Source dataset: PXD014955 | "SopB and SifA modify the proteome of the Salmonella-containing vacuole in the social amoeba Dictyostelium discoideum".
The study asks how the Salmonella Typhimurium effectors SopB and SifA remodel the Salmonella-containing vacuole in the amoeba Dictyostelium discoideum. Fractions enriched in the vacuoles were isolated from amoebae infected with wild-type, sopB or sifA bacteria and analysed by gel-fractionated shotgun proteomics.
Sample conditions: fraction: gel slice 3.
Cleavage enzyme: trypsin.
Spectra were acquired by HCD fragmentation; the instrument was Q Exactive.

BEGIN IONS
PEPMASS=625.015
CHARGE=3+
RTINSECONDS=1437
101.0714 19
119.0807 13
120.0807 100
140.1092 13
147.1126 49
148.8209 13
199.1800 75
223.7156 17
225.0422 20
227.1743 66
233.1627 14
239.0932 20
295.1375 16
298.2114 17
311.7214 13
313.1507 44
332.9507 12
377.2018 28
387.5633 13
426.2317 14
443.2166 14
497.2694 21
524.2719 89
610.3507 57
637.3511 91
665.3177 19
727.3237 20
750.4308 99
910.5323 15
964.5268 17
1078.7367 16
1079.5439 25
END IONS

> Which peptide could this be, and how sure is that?
IIAPSQLADDVLLFTEK
Reliability: 0.99

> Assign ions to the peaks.
imm. Q 101.0714 | imm. F 120.0807 | y1 147.1126 | a2 199.1800 | b2 227.1743 | int PSQ-H2O 295.1375 | b3 298.2114 | int PSQ 313.1507 | y3 377.2018 | int PSQL 426.2317 | int PSQLA 497.2694 | y4 524.2719 | b6 610.3507 | y5 637.3511 | y6 750.4308 | y8 964.5268 | y9 1079.5439

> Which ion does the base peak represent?
m/z 120.0807 is identified as imm. F, representing the immonium ion of phenylalanine.

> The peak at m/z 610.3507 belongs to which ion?
That's b6 at m/z 610.3507, in other words the first 6 residues (IIAPSQ), charge 1+.

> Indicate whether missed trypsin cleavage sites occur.
None were missed.